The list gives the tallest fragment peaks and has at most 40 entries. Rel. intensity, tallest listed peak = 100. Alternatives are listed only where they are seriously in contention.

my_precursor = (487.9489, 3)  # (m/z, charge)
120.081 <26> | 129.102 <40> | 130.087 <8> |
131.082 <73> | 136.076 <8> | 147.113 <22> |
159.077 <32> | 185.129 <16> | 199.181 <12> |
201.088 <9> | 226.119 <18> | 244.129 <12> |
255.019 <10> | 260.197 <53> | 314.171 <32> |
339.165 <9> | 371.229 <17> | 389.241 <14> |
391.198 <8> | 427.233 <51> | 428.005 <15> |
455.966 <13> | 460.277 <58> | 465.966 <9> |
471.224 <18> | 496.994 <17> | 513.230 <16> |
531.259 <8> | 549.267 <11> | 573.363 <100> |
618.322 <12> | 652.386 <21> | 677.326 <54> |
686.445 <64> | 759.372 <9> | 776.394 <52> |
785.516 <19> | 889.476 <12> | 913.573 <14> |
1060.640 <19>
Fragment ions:
y1 +K	147.11
y2 +L	260.20
y3 +E	389.24
y4 +A	460.28
y5 +L	573.36
y6 +L	686.45
y7 +V	785.52
y8 +Q	913.57
y9 +F	1060.64
y11^2 +DK	652.39
b2 +SA	159.08
b5 +DKF	549.27
b6 +Q	677.33
b6^2	339.17
b7 +V	776.39
b8 +L	889.48
y1-18	129.10
y1-17	130.09
y3-18	371.23
b5-18	531.26
b7-17	759.37
a2	131.08
internal-LA	185.13
internal-AE	201.09
internal-DK	244.13
internal-LAE	314.17
internal-DKF	391.20
imm. F	120.08
Shortlist:
1) SADKFQVLLAELK (very high)
Chemical formula: C67H112N16O20
Monoisotopic mass: 1460.8239 Da
Precursor mass error: +0.7 ppm
Explained intensity: 80%
From protein: COMM domain-containing protein 4 (COMMD4, Q9H0A8)
Residues: 177-189
Taxon: Homo sapiens
Precursor neutral mass: 1460.825 Da

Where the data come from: Sample: Homo sapiens. These are HCD spectra.